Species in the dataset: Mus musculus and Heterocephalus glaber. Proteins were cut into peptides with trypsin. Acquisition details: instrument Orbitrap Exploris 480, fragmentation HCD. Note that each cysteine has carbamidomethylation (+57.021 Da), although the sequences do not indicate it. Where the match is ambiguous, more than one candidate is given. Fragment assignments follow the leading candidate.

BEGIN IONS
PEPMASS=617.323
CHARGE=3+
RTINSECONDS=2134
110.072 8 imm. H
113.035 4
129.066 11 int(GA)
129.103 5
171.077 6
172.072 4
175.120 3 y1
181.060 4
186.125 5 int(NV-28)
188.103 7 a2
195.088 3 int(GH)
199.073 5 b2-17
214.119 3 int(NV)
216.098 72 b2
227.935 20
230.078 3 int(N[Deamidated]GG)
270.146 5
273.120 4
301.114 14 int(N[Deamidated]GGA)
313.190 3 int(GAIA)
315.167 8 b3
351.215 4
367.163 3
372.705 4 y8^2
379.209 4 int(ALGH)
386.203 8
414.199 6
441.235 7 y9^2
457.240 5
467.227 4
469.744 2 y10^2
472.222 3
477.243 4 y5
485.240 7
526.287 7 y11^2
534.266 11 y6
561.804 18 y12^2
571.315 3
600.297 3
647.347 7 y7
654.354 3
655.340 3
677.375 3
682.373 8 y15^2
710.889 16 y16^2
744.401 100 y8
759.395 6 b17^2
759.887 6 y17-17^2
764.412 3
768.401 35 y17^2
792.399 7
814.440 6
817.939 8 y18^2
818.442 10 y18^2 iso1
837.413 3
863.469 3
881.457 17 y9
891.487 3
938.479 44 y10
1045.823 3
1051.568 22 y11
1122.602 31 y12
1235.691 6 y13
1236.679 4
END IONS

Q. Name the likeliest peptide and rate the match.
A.
- TNVN[Deamidated]GGAIALGHPLGGSGTR (prob. 0.99)

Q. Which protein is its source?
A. 3-ketoacyl-CoA thiolase, mitochondrial (ACAA2, A0A0P6IXK2, Heterocephalus glaber), residues 341 to 360 (other genes whose proteins hold it: 1).

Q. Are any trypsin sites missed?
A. Missed cleavages: none.

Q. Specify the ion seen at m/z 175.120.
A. The peak at m/z 175.120 is y1: the last residue (R), charge 1+.